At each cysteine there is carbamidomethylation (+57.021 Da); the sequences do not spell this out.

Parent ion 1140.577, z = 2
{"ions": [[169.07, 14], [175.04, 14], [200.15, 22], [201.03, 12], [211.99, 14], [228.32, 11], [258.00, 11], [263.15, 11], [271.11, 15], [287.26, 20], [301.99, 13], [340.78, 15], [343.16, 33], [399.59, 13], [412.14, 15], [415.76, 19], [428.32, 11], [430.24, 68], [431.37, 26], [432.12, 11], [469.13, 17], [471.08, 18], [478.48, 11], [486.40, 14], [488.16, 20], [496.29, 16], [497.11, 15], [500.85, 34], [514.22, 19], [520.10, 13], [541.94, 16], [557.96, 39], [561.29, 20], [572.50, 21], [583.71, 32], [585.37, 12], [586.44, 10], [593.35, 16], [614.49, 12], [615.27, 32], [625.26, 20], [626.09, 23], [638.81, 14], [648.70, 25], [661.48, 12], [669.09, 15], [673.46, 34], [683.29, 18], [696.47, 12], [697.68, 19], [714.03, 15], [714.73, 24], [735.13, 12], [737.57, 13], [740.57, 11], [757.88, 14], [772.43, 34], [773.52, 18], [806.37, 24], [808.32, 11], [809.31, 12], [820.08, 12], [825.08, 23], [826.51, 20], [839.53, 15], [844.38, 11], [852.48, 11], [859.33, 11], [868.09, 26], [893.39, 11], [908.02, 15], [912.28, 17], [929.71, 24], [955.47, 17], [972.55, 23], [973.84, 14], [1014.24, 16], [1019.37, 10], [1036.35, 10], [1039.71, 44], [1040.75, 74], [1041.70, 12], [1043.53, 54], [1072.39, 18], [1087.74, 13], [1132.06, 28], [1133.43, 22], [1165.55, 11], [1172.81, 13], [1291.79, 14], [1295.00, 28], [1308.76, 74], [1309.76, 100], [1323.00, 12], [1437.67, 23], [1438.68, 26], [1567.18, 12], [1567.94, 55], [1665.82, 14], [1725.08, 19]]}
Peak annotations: y1+ +R at 175.04; y3+ +PA at 343.16; y6+ +AAS at 572.50; y7+ +T at 673.46; y8+ +V at 772.43; y11+ +PAV at 1039.71; y14+ +PAT at 1308.76; y15+ +E at 1437.67; y17+ +VE at 1665.82; y22++ at 1040.75; b6+ at 557.96; b7+ +G at 615.27; b10+ +VEE at 972.55; b8-H2O+ at 696.47; b9-NH3+ at 826.51; b10-NH3+ at 955.47; b5-H2O+ or y4-H2O+ at 412.14; y4+ or b5+ at 430.24; y8+ iso1 at 773.52; y15+ iso1 at 1438.68
Peptide: AESAAQGVEEPATPAVVTAASPAR, 99%
PTMs: none
Molecular formula: C96H158N28O36
Intensity explained: 30%
Cleavages seen: 11 of 23
Source protein: histidine kinase (BK022_24660, A0A1S1P081)
Location: 485-508
Protein's organism: Methylorubrum extorquens
Stretches of unproven order: A1-E2, S3-Q6, V8-E9, P11-T13, P14-V16, A19-S21, P22-A23

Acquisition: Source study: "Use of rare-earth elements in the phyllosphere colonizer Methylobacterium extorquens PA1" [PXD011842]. The sample comes from Methylorubrum extorquens PA1. Conditions of this sample: strain: PA1; material: bacterial cells; setting: in planta (Arabidopsis thaliana phyllosphere). The proteins underwent trypsin digestion. Instrument used: Orbitrap Fusion. Fragmentation used: HCD. Fragments were measured at unit resolution, so match them within 0.5 m/z.